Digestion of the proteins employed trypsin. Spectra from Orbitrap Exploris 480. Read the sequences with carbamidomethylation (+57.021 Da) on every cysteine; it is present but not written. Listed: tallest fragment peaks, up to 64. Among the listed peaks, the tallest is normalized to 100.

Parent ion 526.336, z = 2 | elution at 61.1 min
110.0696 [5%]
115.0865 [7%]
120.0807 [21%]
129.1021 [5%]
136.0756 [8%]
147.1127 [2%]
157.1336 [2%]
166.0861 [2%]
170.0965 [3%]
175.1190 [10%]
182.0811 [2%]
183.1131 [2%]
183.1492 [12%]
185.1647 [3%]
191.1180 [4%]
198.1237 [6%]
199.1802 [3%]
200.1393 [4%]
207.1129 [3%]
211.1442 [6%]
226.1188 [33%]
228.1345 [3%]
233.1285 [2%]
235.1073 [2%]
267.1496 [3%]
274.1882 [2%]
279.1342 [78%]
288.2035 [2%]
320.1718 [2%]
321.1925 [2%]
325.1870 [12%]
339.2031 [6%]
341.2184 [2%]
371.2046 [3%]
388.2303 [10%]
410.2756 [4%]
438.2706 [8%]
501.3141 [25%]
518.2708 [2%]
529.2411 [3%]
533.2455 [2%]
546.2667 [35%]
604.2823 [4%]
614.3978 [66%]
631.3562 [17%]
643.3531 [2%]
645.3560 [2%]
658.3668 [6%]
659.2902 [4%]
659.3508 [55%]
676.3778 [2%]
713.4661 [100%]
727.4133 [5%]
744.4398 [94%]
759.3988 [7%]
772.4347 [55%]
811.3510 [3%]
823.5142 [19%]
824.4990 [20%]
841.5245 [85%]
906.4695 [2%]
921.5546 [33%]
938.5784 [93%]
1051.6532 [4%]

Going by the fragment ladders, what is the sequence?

The precursor m/z of 526.336 at charge 2+ translates to a neutral mass of 1050.657 Da.

Starting from water plus a proton (19.018), the y series reads from the C-terminus:
y1 175.1190: +156.1012 = R
y2 274.1882: +99.0692 = V
y3 388.2303: +114.0421 = N
y4 501.3141: +113.0838 = L/I
y5 614.3978: +113.0837 = L/I
y6 713.4661: +99.0683 = V
y7 841.5245: +128.0584 = Q
y8 938.5784: +97.0539 = P
MH+ minus the last y ion: 113.09 = L/I

b ladder from the N-terminus, baseline proton = 1.007:
b2 211.1442: +210.1369 = maybe L/I + P; order not shown
b3 339.2031: +128.0589 = Q
b4 438.2706: +99.0675 = V

The peptide that matches is LPQVLINVR, with a calculated mass of 1050.655 Da. Note that the steps do not separate L from I.

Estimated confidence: very high, 99%
Assignments:
y_1: 175.12
y_2: 274.19
y_3: 388.23
y_4: 501.31
y_5: 614.40
y_6: 713.47
y_7: 841.52
y_8: 938.58
b_2: 211.14
b_3: 339.20
b_4: 438.27
y_3-NH3: 371.20
y_7-NH3: 824.50
y_8-NH3: 921.55
b_3-H2O: 321.19
a_2: 183.15
a_4: 410.28
int PQ-CO: 198.12
int QV-CO: 200.14
int PQ: 226.12
int QV: 228.13
int PQV: 325.19
int QVL: 341.22